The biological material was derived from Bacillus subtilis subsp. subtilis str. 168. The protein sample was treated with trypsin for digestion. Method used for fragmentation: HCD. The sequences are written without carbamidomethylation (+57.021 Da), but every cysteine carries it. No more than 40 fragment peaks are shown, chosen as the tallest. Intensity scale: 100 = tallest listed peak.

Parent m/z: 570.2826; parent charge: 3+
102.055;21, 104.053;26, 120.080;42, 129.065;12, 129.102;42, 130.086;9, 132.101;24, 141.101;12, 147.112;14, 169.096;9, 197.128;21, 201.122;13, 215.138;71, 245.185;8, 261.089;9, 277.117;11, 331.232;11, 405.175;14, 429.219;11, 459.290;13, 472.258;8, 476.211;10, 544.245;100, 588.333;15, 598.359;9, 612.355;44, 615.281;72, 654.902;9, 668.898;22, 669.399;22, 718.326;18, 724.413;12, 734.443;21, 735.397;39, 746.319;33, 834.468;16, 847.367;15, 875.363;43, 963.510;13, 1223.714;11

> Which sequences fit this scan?
RTGNDAMEVFEQALK - 99%

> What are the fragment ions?
y1 +K	147.112
y3 +AL	331.232
y4 +Q	459.290
y5 +E	588.333
y6 +F	735.397
y7 +V	834.468
y8 +E	963.510
b4	429.219
b5 +D	544.245
b6 +A	615.281
b7 +M	746.319
b8 +E	875.363
y1-H2O	129.102
y1-NH3	130.086
a7	718.326
a8	847.367
internal-ME	261.089
internal-FE	277.117
internal-FEQ	405.175
internal-FEQA	476.211
imm E	102.055
imm M	104.053
imm F	120.080

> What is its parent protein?
Small ribosomal subunit protein uS7 (rpsG, P21469), residues 53 to 67.